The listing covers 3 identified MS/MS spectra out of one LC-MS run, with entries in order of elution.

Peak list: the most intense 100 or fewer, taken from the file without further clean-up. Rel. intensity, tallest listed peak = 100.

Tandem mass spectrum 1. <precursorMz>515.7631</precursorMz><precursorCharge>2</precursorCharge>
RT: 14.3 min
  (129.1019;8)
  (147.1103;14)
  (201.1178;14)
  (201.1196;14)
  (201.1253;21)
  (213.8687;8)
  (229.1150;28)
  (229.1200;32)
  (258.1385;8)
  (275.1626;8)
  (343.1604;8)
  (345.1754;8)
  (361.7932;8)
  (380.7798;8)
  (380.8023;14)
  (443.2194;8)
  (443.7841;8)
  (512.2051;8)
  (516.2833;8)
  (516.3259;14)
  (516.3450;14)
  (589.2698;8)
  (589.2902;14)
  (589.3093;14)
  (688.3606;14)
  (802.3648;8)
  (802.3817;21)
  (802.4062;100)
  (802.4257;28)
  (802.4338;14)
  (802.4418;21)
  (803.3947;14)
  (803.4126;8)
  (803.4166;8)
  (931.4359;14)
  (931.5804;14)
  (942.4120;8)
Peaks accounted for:
147.1103: y(1) +K
275.1626: y(2) +Q
589.2902: y(5) +ENA
688.3606: y(6) +V
802.4062: y(7) +N
931.4359: y(8) +E
229.1200: b(2) +VE
343.1604: b(3) +N
129.1019: y(1)-H2O
258.1385: y(2)-NH3
443.2194: y(4)-NH3
201.1253: a(2)
229.1150: internal-VE
Interpretation: VENVENAQK, high
Intensity explained: 49%; Stretches of unproven order: E5-A7

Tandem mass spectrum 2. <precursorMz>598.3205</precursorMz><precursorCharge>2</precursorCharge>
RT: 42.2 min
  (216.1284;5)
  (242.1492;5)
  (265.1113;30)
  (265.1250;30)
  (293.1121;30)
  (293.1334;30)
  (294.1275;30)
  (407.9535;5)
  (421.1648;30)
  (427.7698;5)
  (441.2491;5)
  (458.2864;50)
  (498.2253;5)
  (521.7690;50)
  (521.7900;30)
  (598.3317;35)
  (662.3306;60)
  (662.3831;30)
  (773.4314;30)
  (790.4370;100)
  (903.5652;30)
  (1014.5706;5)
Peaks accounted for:
458.2864: y(4)
662.3831: y(6) +GF
790.4370: y(7) +Q
293.1121: b(2) +YE
773.4314: y(7)-NH3
1014.5706: y(9)-H2O
265.1250: a(2)
242.1492: internal-IQ
Interpretation: YEIQGFPTLK, fairly high
Intensity explained: 44%; Stretches of unproven order: Y1-E2, G5-F6, P7-K10

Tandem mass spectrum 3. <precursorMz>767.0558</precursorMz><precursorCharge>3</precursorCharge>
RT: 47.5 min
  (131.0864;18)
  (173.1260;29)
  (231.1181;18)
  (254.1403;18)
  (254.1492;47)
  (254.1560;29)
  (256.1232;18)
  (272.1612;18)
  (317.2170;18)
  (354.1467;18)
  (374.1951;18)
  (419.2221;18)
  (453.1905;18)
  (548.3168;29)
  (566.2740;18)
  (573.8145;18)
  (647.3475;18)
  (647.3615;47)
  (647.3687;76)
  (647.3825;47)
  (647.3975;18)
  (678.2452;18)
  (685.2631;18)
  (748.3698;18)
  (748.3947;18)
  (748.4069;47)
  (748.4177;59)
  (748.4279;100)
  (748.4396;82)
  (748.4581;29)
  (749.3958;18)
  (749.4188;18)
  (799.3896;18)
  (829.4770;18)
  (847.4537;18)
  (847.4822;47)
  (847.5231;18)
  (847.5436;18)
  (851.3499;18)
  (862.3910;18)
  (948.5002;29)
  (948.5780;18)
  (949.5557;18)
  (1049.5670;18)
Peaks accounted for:
317.2170: y(3) +GLK
647.3687: y(7)
748.4177: y(8) +T
847.4822: y(9) +V
948.5002: y(10) +T
1049.5670: y(11) +T
573.8145: y(12)²⁺ +P
272.1612: b(3) +GTI
419.2221: b(4) +F
566.2740: b(5) +F
829.4770: y(9)-H2O
254.1492: b(3)-H2O
131.0864: a(2)
256.1232: internal-GPT
Interpretation: GTIFFTQEGDGPTTVTGSVSGLK, fairly high
Intensity explained: 34%; Stretches of unproven order: G1-I3, T6-G11, G17-S20, G21-K23

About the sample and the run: The biological material was derived from Lolium multiflorum. Italian ryegrass (Lolium multiflorum) was grown for 14 days on normal soil or on a Martian regolith simulant (MMS-1) to study molecular responses. Leaf and root proteomes were profiled in three biological replicates per condition, alongside gene expression, microscopy and soil analyses. Tissues lysed with the PreOmics iST kit and BeatBox homogenizer (high intensity for roots), Bradford quantification, 50 µg protein digested; nanoLC (Eksigent NanoLC-425) coupled to TripleTOF 6600+. Recorded for this sample: material: root. The digestion used trypsin. Spectra were acquired on TripleTOF 6600.